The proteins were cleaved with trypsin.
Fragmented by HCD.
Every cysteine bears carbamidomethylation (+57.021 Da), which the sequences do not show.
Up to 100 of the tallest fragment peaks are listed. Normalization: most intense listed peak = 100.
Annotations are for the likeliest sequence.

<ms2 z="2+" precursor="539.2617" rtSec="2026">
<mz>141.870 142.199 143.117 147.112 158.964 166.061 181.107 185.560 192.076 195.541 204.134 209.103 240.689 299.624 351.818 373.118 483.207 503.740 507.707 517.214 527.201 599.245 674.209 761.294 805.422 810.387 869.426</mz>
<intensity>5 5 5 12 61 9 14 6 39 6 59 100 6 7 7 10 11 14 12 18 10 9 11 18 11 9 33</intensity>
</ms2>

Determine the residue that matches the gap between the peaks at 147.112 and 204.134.
The gap comes to 57.022. The residue that fits is glycine (G), residue mass 57.021.

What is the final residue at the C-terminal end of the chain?
Residue: lysine (K).

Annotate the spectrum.
147.112 [y1] | 181.107 [a2] | 204.134 [y2] | 209.103 [b2] | 299.624 [b5++] | 503.740 [y8++] | 527.201 [internal-HQNM(+15.99)] | 761.294 [b6] | 805.422 [y7-CH4SO] | 810.387 [b7-CH4SO]

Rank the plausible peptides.
- AHQNM(+15.99)YIGK, 0.99

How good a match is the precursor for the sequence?
The error is +1.4 ppm, given a calculated m/z of 539.2609.

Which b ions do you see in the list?
b2, b5 and b6.